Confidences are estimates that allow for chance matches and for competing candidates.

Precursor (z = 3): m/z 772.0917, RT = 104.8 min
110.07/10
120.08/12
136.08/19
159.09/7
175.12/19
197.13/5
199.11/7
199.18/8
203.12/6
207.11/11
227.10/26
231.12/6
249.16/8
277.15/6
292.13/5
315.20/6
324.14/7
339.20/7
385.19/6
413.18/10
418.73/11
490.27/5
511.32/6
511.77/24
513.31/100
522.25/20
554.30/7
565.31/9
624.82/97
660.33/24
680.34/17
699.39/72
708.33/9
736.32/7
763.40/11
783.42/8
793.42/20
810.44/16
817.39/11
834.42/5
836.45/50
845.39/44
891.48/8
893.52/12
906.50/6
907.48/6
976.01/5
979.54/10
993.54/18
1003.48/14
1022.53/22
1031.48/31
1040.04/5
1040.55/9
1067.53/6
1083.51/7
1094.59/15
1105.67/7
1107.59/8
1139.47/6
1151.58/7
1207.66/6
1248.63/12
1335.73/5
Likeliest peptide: YLLQHQPVQLTSLLDQYVR
Estimated probability: 0.99
Modified residues: none
Calculated monoisotopic mass: 2313.2481 Da
Mass error: +2.2 ppm
Neutral mass: 2313.253 Da
Residues the ladder does not order: Y1-L2, L3-Q6, P7-V8, Q16-V18
Ions assigned:
110.07 → immonium H
136.08 → immonium Y
175.12 → y1
249.16 → a2
277.15 → b2
490.27 → b8 2+
554.30 → b9 2+
565.31 → y4
680.34 → y5
783.42 → b6
793.42 → y6
906.50 → y7
979.54 → b8
993.54 → y8
1094.59 → y9
1107.59 → b9
1207.66 → y10
1335.73 → y11

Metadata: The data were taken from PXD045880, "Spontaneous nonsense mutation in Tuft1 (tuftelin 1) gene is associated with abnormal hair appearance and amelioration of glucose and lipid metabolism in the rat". The sample was obtained from Rattus norvegicus. Sample details: strain: BXH6 recombinant inbred; material: liver; genotype: wild type. Enzyme: trypsin. Precursors were fragmented using HCD; instrument: Orbitrap Exploris 480.